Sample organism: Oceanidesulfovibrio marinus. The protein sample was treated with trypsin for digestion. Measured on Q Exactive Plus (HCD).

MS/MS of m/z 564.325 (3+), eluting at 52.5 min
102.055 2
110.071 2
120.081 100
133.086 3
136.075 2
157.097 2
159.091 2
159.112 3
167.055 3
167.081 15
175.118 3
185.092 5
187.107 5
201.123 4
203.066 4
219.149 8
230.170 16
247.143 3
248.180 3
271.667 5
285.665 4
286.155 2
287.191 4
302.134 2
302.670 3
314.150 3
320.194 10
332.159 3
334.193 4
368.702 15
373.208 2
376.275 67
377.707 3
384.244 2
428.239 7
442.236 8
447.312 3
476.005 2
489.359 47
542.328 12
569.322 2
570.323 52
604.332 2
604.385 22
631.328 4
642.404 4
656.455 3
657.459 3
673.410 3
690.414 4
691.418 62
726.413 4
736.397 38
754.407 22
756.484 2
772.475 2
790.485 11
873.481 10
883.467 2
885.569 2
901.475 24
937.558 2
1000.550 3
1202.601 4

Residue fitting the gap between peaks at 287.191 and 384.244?
The residue mass of proline (P) is 97.053, which matches the gap of 97.053.

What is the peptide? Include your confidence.
[TMT6plex]-GPWPSFVSDIK[TMT6plex] (prob. 0.99)

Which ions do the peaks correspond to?
y1: 376.275
y2: 489.359
y3: 604.385
y4: 691.418
y5: 790.485
y6: 937.558
b1: 287.191
b2: 384.244
b3: 570.323
b5: 754.407
b6: 901.475
b7: 1000.550
b9: 1202.601
y4-H2O: 673.410
y5-H2O: 772.475
b5-H2O: 736.397
b6-H2O: 883.467
a3: 542.328
a5: 726.413
a6: 873.481
int. PS-CO: 157.097
int. VS-CO: 159.112
int. PS-H2O: 167.081
int. PS: 185.092
int. VS: 187.107
int. SD: 203.066
int. FV-CO: 219.149
int. FV: 247.143
int. VSD: 302.134
int. PSF-H2O: 314.150
int. PSF: 332.159
imm(F): 120.081
imm(W): 159.091
whole tag: 230.170